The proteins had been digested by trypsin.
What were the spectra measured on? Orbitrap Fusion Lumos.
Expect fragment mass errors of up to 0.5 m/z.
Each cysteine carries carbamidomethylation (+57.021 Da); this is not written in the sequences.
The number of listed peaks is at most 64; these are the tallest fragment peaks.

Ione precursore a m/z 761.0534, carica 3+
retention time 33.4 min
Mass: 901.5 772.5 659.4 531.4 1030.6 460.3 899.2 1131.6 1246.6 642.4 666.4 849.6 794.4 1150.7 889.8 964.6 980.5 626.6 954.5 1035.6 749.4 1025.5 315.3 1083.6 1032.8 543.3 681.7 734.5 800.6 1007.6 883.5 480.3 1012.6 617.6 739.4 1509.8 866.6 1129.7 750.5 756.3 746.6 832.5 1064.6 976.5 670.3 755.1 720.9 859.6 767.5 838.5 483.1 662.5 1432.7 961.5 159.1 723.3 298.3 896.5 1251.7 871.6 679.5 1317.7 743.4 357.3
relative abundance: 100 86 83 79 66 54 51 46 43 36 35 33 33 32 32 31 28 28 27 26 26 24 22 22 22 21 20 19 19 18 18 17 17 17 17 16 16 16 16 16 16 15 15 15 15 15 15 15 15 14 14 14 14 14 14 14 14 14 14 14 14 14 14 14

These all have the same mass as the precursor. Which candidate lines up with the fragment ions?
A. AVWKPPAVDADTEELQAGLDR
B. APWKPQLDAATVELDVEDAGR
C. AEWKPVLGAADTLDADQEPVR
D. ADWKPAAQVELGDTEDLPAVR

Choose A, AVWKPPAVDADTEELQAGLDR. For the b and y ions, the match counts are 23 for A, 3 for B, 3 for C and 2 for D.

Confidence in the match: 0.99
Peak labels: [(159.1, "imm. W"), (357.3, "b(3)"), (460.3, "y(4)"), (483.1, "b(9)++"), (531.4, "y(5)"), (617.6, "b(12)-H2O++"), (626.6, "b(12)++"), (642.4, "y(18)+++ or y(6)-NH3"), (659.4, "y(6)"), (662.5, "b(6)-NH3"), (679.5, "b(6)"), (746.6, "b(14)-H2O++"), (772.5, "y(7)"), (832.5, "b(8)-NH3"), (849.6, "b(8)"), (883.5, "y(8)-H2O"), (899.2, "y(17)++"), (901.5, "y(8)"), (964.6, "b(9)"), (1012.6, "y(9)-H2O"), (1030.6, "y(9)"), (1035.6, "b(10)"), (1131.6, "y(10)"), (1150.7, "b(11)"), (1246.6, "y(11)"), (1251.7, "b(12)"), (1317.7, "y(12)"), (1432.7, "y(13)"), (1509.8, "b(14)")]